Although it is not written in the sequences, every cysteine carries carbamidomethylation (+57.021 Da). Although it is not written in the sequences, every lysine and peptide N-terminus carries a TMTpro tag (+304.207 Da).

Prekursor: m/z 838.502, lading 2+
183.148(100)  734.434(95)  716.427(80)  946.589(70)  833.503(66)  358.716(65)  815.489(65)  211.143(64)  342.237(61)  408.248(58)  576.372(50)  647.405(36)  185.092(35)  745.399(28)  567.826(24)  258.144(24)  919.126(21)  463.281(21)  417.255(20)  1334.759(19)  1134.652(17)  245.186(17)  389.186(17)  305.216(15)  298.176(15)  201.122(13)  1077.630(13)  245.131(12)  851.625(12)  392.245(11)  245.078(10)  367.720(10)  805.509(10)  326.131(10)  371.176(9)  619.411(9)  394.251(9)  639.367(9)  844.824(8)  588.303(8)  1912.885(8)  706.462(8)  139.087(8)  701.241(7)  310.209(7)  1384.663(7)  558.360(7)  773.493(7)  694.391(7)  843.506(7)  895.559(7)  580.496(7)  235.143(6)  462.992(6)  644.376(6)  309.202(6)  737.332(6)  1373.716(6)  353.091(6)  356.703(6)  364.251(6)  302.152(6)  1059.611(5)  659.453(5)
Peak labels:
245.186: y2 +IL
342.237: y3 +P
843.506: y8
392.245: b1 +S
463.281: b2 +A
576.372: b3 +L
647.405: b4 +A
734.434: b5 +S
833.503: b6 +V
946.589: b7 +I
1077.630: b8 +M
1134.652: b9 +G
1334.759: b11 +LS
558.360: b3-H2O
716.427: b5-H2O
815.489: b6-H2O
1059.611: b8-H2O
364.251: a1
619.411: a4
805.509: a6
183.148: PI-CO internal
185.092: SP internal
201.122: LS internal
211.143: PI internal
245.131: IM internal
258.144: ASV internal
298.176: LSP internal
302.152: IMG internal
389.186: MGLS internal
305.216: whole tag
Top candidate: SALASVIMGLSPIL
Assignment confidence: 99%
Other contenders: -
Formula: C70[13C]7H135N15[15N]2O21S | Calculated mass: 1674.9915 Da | Backbone bonds with an ion: 11 of 13 | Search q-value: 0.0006 | From protein: Serine/threonine-protein phosphatase 2A 65 kDa regulatory subunit A alpha isoform (PPP2R1A, P30153) | Neutral mass: 1674.989 Da | Order not fixed by the main ion series: L10-S11

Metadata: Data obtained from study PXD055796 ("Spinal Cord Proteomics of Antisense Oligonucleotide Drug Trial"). Sample from Homo sapiens. The sample: run type: fraction series; material: spinal cord tissue; extract: high-pH reversed-phase peptide fraction; fraction: 54. The sample was digested using trypsin. MS/MS on Orbitrap Astral, fragmentation by HCD.